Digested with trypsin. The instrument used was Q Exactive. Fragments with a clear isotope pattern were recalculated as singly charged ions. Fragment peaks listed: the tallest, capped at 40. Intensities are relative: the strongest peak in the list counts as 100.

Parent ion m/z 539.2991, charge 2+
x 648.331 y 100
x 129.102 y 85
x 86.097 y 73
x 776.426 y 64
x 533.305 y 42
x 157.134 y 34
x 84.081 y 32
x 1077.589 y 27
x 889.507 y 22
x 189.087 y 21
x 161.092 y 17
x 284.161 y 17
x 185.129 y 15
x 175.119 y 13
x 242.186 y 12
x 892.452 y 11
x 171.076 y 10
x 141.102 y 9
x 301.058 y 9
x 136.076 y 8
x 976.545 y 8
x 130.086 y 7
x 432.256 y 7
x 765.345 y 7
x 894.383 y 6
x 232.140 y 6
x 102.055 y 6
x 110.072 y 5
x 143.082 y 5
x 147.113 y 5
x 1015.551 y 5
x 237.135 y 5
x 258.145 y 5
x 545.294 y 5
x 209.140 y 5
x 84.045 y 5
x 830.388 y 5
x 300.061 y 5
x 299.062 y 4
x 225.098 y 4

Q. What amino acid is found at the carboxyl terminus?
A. R = arginine.

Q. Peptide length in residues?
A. 10 amino acid residues.

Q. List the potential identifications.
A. TSLKDTTVGR
Certainty: near certain
Alternatives: none in contention

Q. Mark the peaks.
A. y1 175.119, y2 232.140, y4 432.256, y5 533.305, y6 648.331, y7 776.426, y8 889.507, y9 976.545, b2 189.087, b5 545.294, b2-H2O 171.076, b3-H2O 284.161, a2 161.092, prec 1077.589, internal LK 242.186, internal TVG 258.145, immonium K-NH3 84.081, immonium L/I 86.097

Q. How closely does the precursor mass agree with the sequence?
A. Taking 539.2986 as the calculated m/z, the error equals +1.0 ppm.

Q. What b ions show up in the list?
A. b2 and b5.

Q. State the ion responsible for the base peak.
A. mz=648.331; ion=y6; description=the last 6 residues (DTTVGR), charge 1+

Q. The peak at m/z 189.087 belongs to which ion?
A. Assignment for m/z 189.087: b2, i.e. the first 2 residues (TS), charge 1+.